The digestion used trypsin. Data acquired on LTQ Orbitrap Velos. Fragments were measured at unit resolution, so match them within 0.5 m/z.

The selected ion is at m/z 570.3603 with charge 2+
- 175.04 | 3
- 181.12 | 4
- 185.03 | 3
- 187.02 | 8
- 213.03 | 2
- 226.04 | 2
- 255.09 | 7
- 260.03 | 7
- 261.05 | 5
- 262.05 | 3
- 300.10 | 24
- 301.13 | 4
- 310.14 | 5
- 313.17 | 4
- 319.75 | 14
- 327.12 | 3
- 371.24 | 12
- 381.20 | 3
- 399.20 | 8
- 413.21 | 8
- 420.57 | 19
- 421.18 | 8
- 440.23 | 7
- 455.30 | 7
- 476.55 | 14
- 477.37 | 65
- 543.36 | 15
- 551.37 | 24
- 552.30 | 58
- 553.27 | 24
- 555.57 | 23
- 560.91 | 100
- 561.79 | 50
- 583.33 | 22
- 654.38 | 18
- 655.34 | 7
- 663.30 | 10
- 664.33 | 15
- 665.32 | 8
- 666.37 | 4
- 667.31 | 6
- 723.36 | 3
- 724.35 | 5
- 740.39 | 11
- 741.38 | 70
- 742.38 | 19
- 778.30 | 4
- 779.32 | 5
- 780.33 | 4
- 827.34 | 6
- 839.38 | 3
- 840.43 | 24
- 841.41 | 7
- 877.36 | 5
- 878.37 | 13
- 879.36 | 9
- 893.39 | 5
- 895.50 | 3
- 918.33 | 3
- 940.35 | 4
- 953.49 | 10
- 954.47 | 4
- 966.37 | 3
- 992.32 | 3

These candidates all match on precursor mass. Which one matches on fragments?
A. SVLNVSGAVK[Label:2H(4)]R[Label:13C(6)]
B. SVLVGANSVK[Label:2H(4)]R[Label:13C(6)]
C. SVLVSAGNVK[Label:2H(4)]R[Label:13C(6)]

Candidate C. Tally of matched b and y ions: 9 for A, 12 for B and 14 for C.

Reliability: 0.99
Identified fragments:
* 181.12 = y1
* 187.02 = b2
* 300.10 = b3
* 313.17 = y2
* 371.24 = a4 or y7(2+)
* 381.20 = b4-H2O
* 399.20 = b4
* 477.37 = y9(2+)
* 560.91 = precursor-H2O(2+)
* 583.33 = y5
* 654.38 = y6
* 655.34 = y6+i
* 723.36 = y7-H2O
* 724.35 = y7-NH3
* 741.38 = y7
* 742.38 = y7+i
* 827.34 = b9
* 840.43 = y8
* 841.41 = y8+i
* 953.49 = y9
* 954.47 = y9+i